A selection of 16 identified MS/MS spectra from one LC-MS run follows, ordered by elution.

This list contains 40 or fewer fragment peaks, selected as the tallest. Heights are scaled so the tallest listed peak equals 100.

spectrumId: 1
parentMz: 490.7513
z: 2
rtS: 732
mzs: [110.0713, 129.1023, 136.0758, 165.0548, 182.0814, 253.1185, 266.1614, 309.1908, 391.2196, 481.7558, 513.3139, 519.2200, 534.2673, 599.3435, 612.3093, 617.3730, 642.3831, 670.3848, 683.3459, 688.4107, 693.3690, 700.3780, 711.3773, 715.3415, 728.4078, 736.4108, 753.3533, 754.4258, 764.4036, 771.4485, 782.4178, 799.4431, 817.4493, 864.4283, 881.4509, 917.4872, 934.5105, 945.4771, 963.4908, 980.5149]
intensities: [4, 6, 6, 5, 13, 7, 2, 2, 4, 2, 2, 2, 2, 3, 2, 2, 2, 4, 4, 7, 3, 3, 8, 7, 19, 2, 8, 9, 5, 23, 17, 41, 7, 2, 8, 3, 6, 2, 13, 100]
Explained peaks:
110.0713: Imm-H
136.0758: Imm-Y
182.0814: y(1)
266.1614: b(2)
519.2200: y(4)
599.3435: b(5)
642.3831: a(6)
670.3848: b(6)
715.3415: y(6)
Candidates:
1. HKPVHAEY (strong)
PTMs: none
Molecular formula: C45H65N13O12
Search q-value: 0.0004
Observed mass: 979.488 Da
Likely co-fragmented peptide: VKRESQAY [z=2] - y(2) 253.1185, b(4) 513.3139, b(6) 728.4078, y(6) 753.3533, b(7) 799.4431, y(7) 881.4509

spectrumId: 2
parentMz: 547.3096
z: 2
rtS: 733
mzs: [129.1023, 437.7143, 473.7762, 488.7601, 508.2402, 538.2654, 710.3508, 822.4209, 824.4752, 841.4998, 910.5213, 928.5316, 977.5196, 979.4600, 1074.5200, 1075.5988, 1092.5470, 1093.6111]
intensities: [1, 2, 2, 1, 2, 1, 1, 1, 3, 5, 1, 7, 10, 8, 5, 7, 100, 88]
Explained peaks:
710.3508: y(6)
824.4752: b(7)-NH3
841.4998: b(7)
910.5213: b(8)-H2O
928.5316: b(8)
1093.6111: parent
Candidates:
1. RKVKNSQSF (strong)
PTMs: none
Molecular formula: C47H80N16O14
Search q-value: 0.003
Taxon: Homo sapiens
Observed mass: 1092.605 Da

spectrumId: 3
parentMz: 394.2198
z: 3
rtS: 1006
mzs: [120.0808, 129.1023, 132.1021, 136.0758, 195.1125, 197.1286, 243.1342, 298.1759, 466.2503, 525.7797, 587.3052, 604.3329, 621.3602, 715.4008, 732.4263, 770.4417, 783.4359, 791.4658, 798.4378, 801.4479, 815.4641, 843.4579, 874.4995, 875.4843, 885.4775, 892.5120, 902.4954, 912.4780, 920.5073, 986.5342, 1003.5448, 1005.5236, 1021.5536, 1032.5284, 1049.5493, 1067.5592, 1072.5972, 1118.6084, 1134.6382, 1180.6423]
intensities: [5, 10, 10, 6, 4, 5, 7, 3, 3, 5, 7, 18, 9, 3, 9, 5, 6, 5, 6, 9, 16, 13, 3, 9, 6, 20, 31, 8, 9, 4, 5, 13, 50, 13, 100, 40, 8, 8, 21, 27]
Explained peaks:
132.1021: y(1)
136.0758: Imm-Y
243.1342: y(2)-H2O
587.3052: b(4)-NH3
604.3329: b(4)
715.4008: b(5)-NH3
732.4263: b(5)
801.4479: b(6)-H2O
892.5120: a(7)
902.4954: b(7)-H2O
920.5073: b(7)
1021.5536: a(8)
1032.5284: b(8)-NH3
1049.5493: b(8)
1180.6423: parent
Candidates:
1. RRYQKSTEL (very strong)
PTMs: none
Molecular formula: C50H85N17O16
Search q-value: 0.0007
Observed mass: 1179.638 Da

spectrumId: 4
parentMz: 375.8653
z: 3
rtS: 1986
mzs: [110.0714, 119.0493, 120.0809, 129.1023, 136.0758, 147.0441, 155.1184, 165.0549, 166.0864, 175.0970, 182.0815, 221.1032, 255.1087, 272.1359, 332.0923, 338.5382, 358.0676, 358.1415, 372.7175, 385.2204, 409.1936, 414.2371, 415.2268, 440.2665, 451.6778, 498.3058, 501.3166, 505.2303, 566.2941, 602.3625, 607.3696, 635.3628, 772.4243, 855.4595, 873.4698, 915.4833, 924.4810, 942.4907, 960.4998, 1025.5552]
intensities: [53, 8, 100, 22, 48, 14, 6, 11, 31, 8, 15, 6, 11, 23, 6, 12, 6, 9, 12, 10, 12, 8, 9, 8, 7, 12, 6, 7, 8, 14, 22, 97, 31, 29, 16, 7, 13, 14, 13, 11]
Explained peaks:
110.0714: Imm-H
120.0809: Imm-F
166.0864: y(1)
255.1087: b(2)-NH3
272.1359: b(2)
385.2204: b(3)
498.3058: b(4)
607.3696: a(5)
635.3628: b(5)
772.4243: b(6)
855.4595: b(7)-H2O
873.4698: b(7)
942.4907: b(8)-H2O
960.4998: b(8)
Candidates:
1. DRIIHHTSF (very strong)
PTMs: none
Molecular formula: C50H76N16O14
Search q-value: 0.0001
Observed mass: 1124.574 Da

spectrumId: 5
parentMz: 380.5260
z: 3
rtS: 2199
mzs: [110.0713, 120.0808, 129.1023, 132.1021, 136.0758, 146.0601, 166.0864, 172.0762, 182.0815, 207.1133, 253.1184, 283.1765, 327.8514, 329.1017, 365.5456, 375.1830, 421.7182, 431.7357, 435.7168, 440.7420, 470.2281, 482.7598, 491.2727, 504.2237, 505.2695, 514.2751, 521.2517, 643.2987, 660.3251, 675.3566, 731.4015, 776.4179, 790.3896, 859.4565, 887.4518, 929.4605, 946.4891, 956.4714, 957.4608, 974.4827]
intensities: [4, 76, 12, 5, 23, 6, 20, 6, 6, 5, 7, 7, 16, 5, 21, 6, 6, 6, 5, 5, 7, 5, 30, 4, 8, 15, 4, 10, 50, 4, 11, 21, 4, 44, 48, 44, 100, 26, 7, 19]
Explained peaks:
120.0808: Imm-F
166.0864: y(1)
253.1184: y(2)
375.1830: b(3)
435.7168: b(7)-NH3²⁺
504.2237: b(4)
643.2987: b(5)-NH3
660.3251: b(5)
859.4565: a(7)
887.4518: b(7)
946.4891: a(8)
956.4714: b(8)-H2O
957.4608: b(8)-NH3
974.4827: b(8)
Candidates:
1. RSMERVQSF (very strong)
PTMs: none
Molecular formula: C47H78N16O15S
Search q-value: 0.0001
Taxon: Homo sapiens
Observed mass: 1138.556 Da

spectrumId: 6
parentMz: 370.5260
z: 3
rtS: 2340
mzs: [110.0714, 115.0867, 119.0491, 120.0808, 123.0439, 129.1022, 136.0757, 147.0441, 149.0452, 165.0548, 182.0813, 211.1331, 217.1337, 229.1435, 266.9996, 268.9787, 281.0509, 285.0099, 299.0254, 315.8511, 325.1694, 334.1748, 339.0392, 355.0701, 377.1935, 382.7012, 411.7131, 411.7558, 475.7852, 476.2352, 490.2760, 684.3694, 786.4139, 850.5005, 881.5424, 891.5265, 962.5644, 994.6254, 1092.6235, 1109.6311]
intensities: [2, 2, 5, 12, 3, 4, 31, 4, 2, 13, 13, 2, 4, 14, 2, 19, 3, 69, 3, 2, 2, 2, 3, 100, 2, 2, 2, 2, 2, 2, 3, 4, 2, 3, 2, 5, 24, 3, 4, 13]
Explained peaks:
120.0808: Imm-F
129.1022: b(2)²⁺
136.0757: Imm-Y
182.0813: y(1)
334.1748: b(6)-NH3²⁺
382.7012: b(7)-NH3²⁺
684.3694: b(6)
Candidates:
1. KKDPSQPFY (strong)
PTMs: none
Molecular formula: C52H76N12O15
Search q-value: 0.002
Taxon: Homo sapiens
Observed mass: 1108.556 Da

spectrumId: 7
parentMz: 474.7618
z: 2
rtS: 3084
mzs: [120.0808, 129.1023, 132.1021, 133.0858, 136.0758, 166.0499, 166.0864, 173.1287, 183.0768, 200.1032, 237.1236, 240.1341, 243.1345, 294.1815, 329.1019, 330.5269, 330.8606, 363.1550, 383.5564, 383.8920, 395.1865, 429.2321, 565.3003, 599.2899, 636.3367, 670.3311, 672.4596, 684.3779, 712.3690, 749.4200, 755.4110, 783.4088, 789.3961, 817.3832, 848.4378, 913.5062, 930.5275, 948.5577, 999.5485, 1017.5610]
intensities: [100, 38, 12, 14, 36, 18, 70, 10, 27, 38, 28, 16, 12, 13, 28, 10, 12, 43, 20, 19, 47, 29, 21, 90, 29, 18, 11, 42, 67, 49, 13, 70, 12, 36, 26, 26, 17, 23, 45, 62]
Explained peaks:
120.0808: Imm-F
166.0864: y(1)
183.0768: b(2)-NH3
200.1032: b(2)
294.1815: y(2)
565.3003: y(5)
636.3367: y(6)
749.4200: y(7)
Candidates:
1. AQLAAAEKF (very strong)
PTMs: none
Molecular formula: C43H69N11O13
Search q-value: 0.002
Observed mass: 947.509 Da

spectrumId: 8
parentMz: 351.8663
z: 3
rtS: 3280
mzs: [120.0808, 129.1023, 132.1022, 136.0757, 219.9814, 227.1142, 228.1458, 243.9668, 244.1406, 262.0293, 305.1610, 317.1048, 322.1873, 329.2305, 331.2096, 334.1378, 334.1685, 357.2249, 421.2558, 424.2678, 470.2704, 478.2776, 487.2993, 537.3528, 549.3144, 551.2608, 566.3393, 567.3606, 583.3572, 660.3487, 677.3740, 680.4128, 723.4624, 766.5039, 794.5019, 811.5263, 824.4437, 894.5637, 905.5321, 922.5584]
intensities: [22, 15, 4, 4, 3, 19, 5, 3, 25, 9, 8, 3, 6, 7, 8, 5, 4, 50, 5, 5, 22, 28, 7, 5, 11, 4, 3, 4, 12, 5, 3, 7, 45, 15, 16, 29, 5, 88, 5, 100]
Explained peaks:
120.0808: Imm-F
305.1610: y(2)-NH3
322.1873: y(2)
421.2558: y(3)
478.2776: y(4)
549.3144: y(5)
660.3487: y(6)-NH3
677.3740: y(6)
824.4437: y(7)
Candidates:
1. TKFQAGVRF (very strong)
PTMs: none
Molecular formula: C49H76N14O12
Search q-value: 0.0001
Taxon: Homo sapiens
Observed mass: 1052.577 Da
Likely co-fragmented peptide: SRLPLRAQI [z=3] - y(1) 132.1022, b(2) 244.1406, b(3) 357.2249, y(4) 487.2993, b(5) 567.3606, b(6) 723.4624, b(7) 794.5019, b(8) 922.5584

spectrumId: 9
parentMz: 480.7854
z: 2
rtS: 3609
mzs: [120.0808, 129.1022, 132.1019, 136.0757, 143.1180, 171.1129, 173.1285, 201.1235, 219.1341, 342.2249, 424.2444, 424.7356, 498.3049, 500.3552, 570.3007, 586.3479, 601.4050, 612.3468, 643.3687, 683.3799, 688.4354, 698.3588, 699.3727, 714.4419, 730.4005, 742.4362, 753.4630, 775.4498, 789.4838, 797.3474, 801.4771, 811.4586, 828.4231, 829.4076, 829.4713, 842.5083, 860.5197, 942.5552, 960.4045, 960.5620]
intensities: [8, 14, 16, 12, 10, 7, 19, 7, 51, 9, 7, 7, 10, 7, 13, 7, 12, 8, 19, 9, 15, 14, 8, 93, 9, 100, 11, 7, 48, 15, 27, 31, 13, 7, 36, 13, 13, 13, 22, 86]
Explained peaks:
120.0808: Imm-F
132.1019: y(1)
201.1235: y(2)-H2O
219.1341: y(2)
342.2249: b(3)
586.3479: b(5)
643.3687: b(6)
714.4419: a(7)
742.4362: b(7)
775.4498: y(7)
801.4771: a(8)
811.4586: b(8)-H2O
829.4713: b(8)
960.5620: parent
Candidates:
1. GKRPFGVSL (very strong)
PTMs: none
Molecular formula: C44H73N13O11
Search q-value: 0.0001
Taxon: Homo sapiens
Observed mass: 959.556 Da
Likely co-fragmented peptide: VATSTVRIL [z=2] - b(2) 171.1129, y(4) 500.3552, y(5) 601.4050, y(6) 688.4354, y(7) 789.4838, y(8) 860.5197

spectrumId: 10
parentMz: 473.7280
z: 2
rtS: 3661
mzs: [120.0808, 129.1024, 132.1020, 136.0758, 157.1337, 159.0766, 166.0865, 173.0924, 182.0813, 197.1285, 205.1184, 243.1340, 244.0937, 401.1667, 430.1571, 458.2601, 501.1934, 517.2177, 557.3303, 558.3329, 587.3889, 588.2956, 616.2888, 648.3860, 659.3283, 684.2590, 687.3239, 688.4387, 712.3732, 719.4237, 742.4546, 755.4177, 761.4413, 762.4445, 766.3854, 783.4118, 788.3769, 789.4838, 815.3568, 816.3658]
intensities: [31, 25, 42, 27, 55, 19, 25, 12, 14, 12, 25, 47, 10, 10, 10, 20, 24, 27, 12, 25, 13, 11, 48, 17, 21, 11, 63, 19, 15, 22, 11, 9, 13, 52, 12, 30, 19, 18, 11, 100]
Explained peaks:
132.1020: y(1)
159.0766: a(2)
430.1571: b(4)
501.1934: b(5)
684.2590: b(7)-H2O
815.3568: b(8)
Candidates:
1. DADQASNIL (strong)
PTMs: none
Molecular formula: C38H63N11O17
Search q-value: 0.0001
Taxon: Homo sapiens
Observed mass: 945.441 Da

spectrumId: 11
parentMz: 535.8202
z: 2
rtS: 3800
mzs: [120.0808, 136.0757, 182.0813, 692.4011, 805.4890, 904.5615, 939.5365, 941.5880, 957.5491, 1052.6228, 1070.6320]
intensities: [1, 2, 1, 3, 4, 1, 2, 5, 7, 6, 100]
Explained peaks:
939.5365: b(8)
941.5880: y(8)
1070.6320: parent
Candidates:
1. ERALRELAL (strong)
PTMs: none
Molecular formula: C46H83N15O14
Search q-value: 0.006
Taxon: Homo sapiens
Observed mass: 1069.626 Da

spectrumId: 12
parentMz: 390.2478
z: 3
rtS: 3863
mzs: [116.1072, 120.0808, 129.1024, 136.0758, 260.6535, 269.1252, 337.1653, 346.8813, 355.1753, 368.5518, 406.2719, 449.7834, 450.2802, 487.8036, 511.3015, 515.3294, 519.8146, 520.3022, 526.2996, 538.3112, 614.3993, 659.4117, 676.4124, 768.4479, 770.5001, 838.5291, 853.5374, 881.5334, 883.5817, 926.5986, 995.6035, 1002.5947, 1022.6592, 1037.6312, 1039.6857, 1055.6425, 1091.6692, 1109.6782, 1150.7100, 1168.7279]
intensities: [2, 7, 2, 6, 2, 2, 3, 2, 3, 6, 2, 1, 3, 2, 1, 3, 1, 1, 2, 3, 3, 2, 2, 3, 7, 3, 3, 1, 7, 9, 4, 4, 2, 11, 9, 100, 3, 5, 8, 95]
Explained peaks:
269.1252: b(2)-NH3
515.3294: y(4)
538.3112: b(4)-NH3
614.3993: y(5)
768.4479: b(6)
770.5001: y(6)
853.5374: a(7)
881.5334: b(7)
883.5817: y(7)
1022.6592: y(8)-NH3
1037.6312: b(8)
1039.6857: y(8)
1168.7279: parent
Candidates:
1. ERLRVNLRL (very strong)
PTMs: none
Molecular formula: C50H93N19O13
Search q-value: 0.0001
Taxon: Homo sapiens
Observed mass: 1167.722 Da

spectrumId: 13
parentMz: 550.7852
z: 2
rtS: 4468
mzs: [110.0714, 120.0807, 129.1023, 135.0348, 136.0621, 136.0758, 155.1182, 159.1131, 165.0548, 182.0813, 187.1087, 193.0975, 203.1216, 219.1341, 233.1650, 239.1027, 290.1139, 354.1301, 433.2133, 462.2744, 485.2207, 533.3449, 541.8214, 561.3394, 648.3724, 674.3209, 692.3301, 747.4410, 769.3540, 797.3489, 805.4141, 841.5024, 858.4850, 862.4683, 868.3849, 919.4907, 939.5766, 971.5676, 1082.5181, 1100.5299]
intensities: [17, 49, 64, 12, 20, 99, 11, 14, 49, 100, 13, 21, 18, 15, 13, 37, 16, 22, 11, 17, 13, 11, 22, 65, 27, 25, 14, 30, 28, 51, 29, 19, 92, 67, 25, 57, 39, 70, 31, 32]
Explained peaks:
136.0758: Imm-Y
182.0813: y(1)
239.1027: y(2)
354.1301: y(3)
462.2744: b(4)
533.3449: a(5)
561.3394: b(5)
648.3724: b(6)
747.4410: b(7)
862.4683: b(8)
919.4907: b(9)
Candidates:
1. KGYLVSVDGY (very strong)
PTMs: none
Molecular formula: C51H77N11O16
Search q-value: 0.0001
Taxon: Homo sapiens
Observed mass: 1099.556 Da

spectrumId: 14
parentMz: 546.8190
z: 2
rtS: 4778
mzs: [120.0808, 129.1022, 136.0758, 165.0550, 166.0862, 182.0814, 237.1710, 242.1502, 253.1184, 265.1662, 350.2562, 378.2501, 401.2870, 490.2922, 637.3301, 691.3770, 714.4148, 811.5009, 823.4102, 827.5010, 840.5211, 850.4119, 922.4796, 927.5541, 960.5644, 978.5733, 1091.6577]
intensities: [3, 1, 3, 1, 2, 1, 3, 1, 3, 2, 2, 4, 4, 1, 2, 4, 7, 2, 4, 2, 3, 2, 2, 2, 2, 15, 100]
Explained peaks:
120.0808: Imm-F
166.0862: y(1)
253.1184: y(2)
840.5211: b(7)
927.5541: b(8)
Candidates:
1. KKLLELDSF (strong)
PTMs: none
Molecular formula: C51H85N11O15
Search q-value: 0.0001
Taxon: Homo sapiens
Observed mass: 1091.623 Da

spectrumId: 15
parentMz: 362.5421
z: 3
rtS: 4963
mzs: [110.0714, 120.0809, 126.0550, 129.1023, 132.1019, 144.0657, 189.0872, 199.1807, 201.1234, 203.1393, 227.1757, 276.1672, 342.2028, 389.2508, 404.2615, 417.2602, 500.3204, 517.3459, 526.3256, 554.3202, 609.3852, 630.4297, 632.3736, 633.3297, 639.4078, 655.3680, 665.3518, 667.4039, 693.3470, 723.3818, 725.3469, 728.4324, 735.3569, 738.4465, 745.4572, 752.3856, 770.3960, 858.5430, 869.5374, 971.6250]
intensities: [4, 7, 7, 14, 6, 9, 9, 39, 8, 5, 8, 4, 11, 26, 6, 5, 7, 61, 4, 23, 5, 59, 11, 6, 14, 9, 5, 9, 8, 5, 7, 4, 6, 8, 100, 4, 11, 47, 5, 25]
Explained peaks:
110.0714: Imm-H
120.0809: Imm-F
132.1019: y(1)
189.0872: a(2)
203.1393: y(2)
609.3852: y(5)
752.3856: b(6)-H2O
770.3960: b(6)
869.5374: y(7)
Candidates:
1. DTFIRHIAL (strong)
PTMs: none
Molecular formula: C50H80N14O13
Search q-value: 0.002
Observed mass: 1084.604 Da
Likely co-fragmented peptide: ILLDIKTRL [z=3] - b(2) 227.1757, y(3) 389.2508, y(4) 517.3459, y(5) 630.4297, y(6) 745.4572, y(7) 858.5430, y(8) 971.6250

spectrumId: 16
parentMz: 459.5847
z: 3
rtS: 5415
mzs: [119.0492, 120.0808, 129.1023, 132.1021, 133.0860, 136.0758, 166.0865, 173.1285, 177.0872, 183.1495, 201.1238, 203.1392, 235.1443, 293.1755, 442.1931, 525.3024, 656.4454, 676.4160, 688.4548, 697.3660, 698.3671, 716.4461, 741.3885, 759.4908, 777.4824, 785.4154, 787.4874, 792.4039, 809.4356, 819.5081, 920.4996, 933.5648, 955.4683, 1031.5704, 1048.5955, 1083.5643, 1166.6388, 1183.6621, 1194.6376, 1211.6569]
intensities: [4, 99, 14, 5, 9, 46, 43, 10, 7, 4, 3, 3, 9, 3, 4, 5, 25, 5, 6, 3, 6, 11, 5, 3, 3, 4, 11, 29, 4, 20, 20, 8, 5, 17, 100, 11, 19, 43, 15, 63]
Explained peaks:
120.0808: Imm-F
129.1023: b(2)²⁺
136.0758: Imm-Y
166.0865: y(1)
933.5648: b(7)
1031.5704: b(8)-NH3
1048.5955: b(8)
1183.6621: a(9)
1194.6376: b(9)-NH3
1211.6569: b(9)
Candidates:
1. KKYRPLFDYF (strong)
PTMs: none
Molecular formula: C69H97N15O15
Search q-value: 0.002
Taxon: Homo sapiens
Observed mass: 1375.732 Da

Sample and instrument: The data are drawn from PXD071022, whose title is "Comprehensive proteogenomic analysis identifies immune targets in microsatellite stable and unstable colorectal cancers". The sample is from Homo sapiens. Recorded for this sample: material: primary tumor tissue (colon); clinical group: colorectal adenocarcinoma; extract: HLA class I peptides (W6/32 immunoprecipitation). Data were acquired on peptides that had not been treated with a protease. Note that the instrument was Orbitrap Ascend.